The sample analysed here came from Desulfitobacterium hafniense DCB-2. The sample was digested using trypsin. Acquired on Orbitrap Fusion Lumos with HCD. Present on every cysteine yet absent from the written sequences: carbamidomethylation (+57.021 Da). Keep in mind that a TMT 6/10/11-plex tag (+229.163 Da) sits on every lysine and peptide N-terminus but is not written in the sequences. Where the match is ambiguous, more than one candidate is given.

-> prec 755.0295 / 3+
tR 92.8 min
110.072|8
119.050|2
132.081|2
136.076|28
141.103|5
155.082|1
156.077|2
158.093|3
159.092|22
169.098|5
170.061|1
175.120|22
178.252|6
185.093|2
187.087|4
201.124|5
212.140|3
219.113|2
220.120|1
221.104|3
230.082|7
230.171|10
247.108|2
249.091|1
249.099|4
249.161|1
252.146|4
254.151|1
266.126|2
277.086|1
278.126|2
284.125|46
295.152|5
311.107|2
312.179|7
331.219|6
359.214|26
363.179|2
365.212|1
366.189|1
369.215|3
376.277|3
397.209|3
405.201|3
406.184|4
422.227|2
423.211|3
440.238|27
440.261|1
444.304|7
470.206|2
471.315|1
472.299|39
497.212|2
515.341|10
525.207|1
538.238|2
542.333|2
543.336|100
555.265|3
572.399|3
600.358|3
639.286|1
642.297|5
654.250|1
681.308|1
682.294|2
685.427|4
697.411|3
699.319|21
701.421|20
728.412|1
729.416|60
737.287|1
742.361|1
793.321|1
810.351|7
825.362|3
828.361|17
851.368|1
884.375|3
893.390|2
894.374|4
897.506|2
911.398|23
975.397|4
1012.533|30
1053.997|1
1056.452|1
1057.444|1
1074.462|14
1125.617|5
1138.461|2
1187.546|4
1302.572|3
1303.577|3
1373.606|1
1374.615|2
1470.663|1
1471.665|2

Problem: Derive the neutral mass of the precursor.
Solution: Taking the proton mass 1.00728 off the m/z and then multiplying by 3 gives 2262.067 Da.

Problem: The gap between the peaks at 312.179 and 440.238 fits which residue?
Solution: Difference 128.059, in line with glutamine (Q) (residue mass 128.059).

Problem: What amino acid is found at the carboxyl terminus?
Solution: Arginine, symbol R.

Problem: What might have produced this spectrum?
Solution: ELAWPADLYM(ox)EGSDQHR - 99%

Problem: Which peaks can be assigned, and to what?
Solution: b3 = 543.336, b4 = 729.416, internal-PAD = 284.125, b2 = 472.299, b7 = 1012.533, immonium Y = 136.076, y3 = 440.238, b1 = 359.214, y8-CH4SO = 911.398, y1 = 175.120, immonium W = 159.092, y6 = 699.319, a4 = 701.421, y7 = 828.361, y9-CH4SO = 1074.462, a3 = 515.341, tag ion = 230.171, immonium H = 110.072, a2 = 444.304, y7-H2O = 810.351, y2 = 312.179, a1 = 331.219, y2-NH3 = 295.152, internal-PA-CO = 141.103, internal-PA = 169.098, b8 = 1125.617, y5 = 642.297, y10-CH4SO = 1187.546, y8 = 975.397, y11-CH4SO M+1 = 1303.577, internal-PADL = 397.209, y3-NH3 = 423.211, y1-NH3 = 158.093, y11-CH4SO = 1302.572, y4 = 555.265, b6 = 897.506, y6-NH3 = 682.294, y4-NH3 = 538.238, internal-WPAD = 470.206, y12-CH4SO M+1 = 1374.615, y3-H2O = 422.227, y13-CH4SO M+1 = 1471.665, internal-QH = 266.126, internal-YM(ox) = 311.107, y9 = 1138.461, y12-CH4SO = 1373.606, y6-H2O = 681.308, y13-CH4SO = 1470.663, internal-M(ox)E = 277.086, internal-M(ox)E-CO = 249.091

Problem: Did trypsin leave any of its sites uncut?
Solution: Count: 0.

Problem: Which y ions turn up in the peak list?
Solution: y1, y2, y3, y4, y5, y6, y7, y8 and y9.

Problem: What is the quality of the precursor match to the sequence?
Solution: The mass error is +3.9 ppm, as the calculated m/z is 755.0266.

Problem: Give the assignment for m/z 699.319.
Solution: The peak at m/z 699.319 is the ion y6, which here means the last 6 residues (GSDQHR), charge 1+.